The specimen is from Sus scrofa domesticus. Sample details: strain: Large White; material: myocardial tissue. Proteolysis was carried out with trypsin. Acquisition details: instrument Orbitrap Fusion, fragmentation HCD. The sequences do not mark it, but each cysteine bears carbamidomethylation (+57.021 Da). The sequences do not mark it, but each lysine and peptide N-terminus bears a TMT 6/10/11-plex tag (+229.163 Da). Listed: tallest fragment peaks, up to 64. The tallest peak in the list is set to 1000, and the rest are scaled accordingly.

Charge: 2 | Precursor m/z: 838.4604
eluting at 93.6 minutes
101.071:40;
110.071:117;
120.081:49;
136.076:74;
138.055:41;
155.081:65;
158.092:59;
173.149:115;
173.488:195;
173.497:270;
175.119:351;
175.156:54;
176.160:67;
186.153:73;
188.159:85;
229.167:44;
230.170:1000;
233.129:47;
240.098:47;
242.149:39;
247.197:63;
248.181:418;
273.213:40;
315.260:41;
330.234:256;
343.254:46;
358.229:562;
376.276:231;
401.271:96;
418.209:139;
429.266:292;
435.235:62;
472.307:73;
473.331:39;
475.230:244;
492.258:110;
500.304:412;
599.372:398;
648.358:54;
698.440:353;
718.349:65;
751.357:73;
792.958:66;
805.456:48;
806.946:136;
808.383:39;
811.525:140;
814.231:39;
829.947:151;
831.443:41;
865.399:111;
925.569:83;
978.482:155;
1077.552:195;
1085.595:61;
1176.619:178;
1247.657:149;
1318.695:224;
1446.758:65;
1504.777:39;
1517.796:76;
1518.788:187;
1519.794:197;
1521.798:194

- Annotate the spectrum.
  y1 +R (175.12), y3 +PY (435.24), y4 +G (492.26), y6 +CV (751.36), y7 +N (865.40), y8 +L (978.48), y9 +V (1077.55), y10 +V (1176.62), y11 +A (1247.66), y12 +A (1318.70), b1 +Q (358.23), b2 +A (429.27), b3 +A (500.30), b4 +V (599.37), b5 +V (698.44), b6 +L (811.53), b7 +N (925.57), b8 +C (1085.60), y1-NH3 (158.09), y3-NH3 (418.21), y4-NH3 (475.23), a1 (330.23), a2 (401.27), a3 (472.31), parent-NH3++ (829.95), GP internal (155.08), AAV internal (242.15), Imm-Q (101.07), Imm-Y (136.08), intact tag (230.17)

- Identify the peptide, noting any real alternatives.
  QAAVVLNCVGPYR
Chance of being right: 99%

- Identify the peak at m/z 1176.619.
  Identity of m/z 1176.619: y10 - the last 10 residues (VVLNCVGPYR), charge 1+.

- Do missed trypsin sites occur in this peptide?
  The peptide contains none.